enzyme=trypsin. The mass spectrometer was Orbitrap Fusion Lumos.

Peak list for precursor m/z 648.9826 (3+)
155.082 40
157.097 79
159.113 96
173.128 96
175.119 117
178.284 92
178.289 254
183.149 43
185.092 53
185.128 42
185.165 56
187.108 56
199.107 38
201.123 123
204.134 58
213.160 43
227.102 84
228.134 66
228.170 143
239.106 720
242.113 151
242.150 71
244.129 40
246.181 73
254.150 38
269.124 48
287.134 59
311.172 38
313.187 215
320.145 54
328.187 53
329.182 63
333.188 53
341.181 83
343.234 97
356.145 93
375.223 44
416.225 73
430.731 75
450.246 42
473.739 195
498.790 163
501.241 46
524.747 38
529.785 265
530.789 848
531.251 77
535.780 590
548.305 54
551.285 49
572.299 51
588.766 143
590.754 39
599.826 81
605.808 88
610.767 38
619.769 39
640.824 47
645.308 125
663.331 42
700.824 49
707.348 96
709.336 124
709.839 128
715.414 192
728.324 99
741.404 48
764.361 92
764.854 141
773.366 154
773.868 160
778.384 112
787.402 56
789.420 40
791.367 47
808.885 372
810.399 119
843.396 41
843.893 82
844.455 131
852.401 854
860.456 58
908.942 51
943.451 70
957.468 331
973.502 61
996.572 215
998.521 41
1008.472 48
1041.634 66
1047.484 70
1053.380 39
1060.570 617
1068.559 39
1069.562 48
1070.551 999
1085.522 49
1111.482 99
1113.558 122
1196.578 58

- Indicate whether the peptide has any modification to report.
  None to report.

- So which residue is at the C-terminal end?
  R, that is, arginine.

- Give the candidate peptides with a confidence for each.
  GAISAQQLDDDRAAAESAR [firm]

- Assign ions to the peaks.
  175.12 [y1]; 242.15 [b3]; 269.12 [SAQ-H2O internal]; 287.13 [SAQ internal]; 311.17 [b4-H2O]; 329.18 [b4]; 333.19 [y3]; 416.23 [y8^2]; 473.74 [y9^2]; 531.25 [y10^2]; 588.77 [y11^2]; 645.31 [y12^2]; 700.82 [y13-NH3^2]; 709.34 [y13^2]; 709.84 [y13^2 isotope]; 764.36 [y14-H2O^2]; 764.85 [y14-NH3^2]; 773.37 [y14^2]; 773.87 [y14^2 isotope]; 808.89 [y15^2]; 843.40 [y16-H2O^2]; 843.89 [y16-NH3^2]; 852.40 [y16^2]; 908.94 [y17^2]

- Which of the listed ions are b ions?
  b3 and b4.

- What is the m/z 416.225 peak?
  m/z 416.225 is identified as y8^2, representing the last 8 residues (RAAAESAR), charge 2+.

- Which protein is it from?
  Uncharacterized protein YhiI (yhiI, P37626), residues 146 to 164.

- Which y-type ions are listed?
  y1, y3, y8, y9, y10, y11, y12, y13, y14, y15, y16 and y17.